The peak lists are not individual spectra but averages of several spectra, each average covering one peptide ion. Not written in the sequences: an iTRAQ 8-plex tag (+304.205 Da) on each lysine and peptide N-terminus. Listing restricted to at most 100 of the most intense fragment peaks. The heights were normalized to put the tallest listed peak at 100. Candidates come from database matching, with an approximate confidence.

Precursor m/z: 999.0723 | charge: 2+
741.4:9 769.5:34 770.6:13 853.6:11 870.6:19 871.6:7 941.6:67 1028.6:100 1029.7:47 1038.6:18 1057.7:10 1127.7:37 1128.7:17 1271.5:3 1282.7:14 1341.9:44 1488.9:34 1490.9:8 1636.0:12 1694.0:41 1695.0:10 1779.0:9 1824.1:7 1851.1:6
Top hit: GFFLTVSPESIQLVR
Est. probability: 0.99
Modified residues: only the fixed ones | Elemental formula: C86[13C]7H149N22[15N]O25 | Intensity explained: 82% | From protein: Adenosine kinase 1 (ADK1, Q9SF85) | Protein positions: 168-182 | Order taken from the database: P8-E9, S10-R15
Annotated peaks: a4 741.4 | b4 769.5 | b4 13C 770.6 | b5 870.6 | b5 13C 871.6 | y8 941.6 | y9 1028.6 | y9 13C 1029.7 | b7-18 1038.6 | y10 1127.7 | y10 13C 1128.7 | b9 1282.7 | y12 1341.9 | y13 1488.9 | y14 1636.0

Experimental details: Organism(s): Arabidopsis thaliana. Peptides were fragmented with CID. Fragment tolerance: 0.5 m/z.